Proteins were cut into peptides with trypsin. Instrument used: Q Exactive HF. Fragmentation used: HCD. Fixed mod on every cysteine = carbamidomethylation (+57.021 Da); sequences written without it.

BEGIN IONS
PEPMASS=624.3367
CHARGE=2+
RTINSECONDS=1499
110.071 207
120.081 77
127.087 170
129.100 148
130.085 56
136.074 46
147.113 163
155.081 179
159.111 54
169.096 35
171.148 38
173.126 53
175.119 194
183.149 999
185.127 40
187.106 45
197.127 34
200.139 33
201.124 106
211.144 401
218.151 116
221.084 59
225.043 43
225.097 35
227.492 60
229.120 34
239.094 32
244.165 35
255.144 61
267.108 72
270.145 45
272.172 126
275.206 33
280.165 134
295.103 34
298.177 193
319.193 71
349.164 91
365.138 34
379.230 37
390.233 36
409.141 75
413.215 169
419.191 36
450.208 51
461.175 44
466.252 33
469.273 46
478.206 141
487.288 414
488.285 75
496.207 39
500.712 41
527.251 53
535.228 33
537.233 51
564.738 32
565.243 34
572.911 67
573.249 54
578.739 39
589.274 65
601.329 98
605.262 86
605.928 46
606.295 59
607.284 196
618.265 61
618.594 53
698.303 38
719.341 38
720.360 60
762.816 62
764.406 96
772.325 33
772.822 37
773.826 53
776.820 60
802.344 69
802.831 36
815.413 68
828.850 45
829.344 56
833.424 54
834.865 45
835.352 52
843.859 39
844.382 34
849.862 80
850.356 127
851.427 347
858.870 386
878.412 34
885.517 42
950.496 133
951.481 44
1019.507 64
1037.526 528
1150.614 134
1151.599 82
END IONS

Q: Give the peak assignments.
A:
147.113,y1+ +K
218.151,y2+ +A
390.233,y4+ +AT
487.288,y5+ +P
601.329,y6+ +N
851.427,y8+ +SY
950.496,y9+ +V
1037.526,y10+ +S
1150.614,y11+ +L
211.144,b2+ +PL
298.177,b3+ +S
130.085,y1-NH3+
200.139,y2-H2O+
201.124,y2-NH3+
469.273,y5-H2O+
833.424,y8-H2O+
1019.507,y10-H2O+
280.165,b3-H2O+
379.230,b4-H2O+
183.149,a2+
159.111,internal-SV-CO
169.096,internal-PA
187.106,internal-SV
270.145,internal-PAT
136.074,Y immonium

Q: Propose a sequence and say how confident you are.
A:
* PLSVSYNPATAK (0.99)

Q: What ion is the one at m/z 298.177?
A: m/z 298.177: b3+, the first 3 residues (PLS), charge 1+.

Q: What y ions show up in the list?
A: y1, y2, y4, y5, y6, y8, y9, y10 and y11.

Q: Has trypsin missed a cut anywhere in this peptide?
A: Missed sites: 0.

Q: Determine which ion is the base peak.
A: m/z 183.149 is due to a2+, that is, the first 2 residues (PL), charge 1+, minus CO.